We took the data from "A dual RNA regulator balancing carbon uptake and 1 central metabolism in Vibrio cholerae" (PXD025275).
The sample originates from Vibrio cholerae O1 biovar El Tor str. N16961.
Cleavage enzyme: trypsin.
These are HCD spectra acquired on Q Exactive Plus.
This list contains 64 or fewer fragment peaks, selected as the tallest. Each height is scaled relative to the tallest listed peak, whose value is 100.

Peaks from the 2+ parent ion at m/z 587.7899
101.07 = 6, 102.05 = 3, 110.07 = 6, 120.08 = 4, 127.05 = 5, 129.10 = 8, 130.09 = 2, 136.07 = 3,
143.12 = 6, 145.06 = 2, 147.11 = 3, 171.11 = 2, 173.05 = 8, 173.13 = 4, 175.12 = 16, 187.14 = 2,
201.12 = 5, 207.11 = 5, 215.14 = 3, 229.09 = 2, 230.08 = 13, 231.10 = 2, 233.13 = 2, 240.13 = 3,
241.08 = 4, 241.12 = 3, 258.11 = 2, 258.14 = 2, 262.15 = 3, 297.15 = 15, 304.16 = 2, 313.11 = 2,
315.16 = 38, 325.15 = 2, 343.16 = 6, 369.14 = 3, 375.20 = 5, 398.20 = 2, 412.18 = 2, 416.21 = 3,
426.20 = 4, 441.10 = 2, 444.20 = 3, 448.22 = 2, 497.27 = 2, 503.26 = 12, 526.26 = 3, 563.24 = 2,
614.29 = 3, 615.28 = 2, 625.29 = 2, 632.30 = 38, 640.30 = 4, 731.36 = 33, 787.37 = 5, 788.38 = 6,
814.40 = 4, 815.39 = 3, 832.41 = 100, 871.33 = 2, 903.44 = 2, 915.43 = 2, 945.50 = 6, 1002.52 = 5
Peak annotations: y1 +R (175.12); y2 +E (304.16); y3 +A (375.20); y4 +Q (503.26); y5 +E (632.30); y6 +V (731.36); y7 +T (832.41); y8 +I (945.50); y9 +G (1002.52); b2 +GN(+0.98) (173.05); b3 +G (230.08); b4 +I (343.16); b5 +T (444.20); y5-H2O (614.29); y7-H2O (814.40); y7-NH3 (815.39); b4-H2O (325.15); b5-H2O (426.20); a2 (145.06); a4 (315.16); a5 (416.21); int GI-CO (143.12); int GI (171.11); int TV-CO (173.13); int IT-CO (187.14); int TV (201.12); int IT (215.14); int EQ (258.11); Q immonium (101.07); E immonium (102.05)
Proposed peptide: GN(+0.98)GITVEQAER
Estimated confidence: very high
Not ruled out: -
Chemical formula: C47H79N15O20
Monoisotopic mass: 1173.5626 Da
Precursor error: +2.3 ppm
Matched intensity: 74%
Bonds covered: 9 of 10
Protein: Glycine--tRNA ligase beta subunit (glyS, Q9KVW8)
Location: 96-106
Taxon: Vibrio cholerae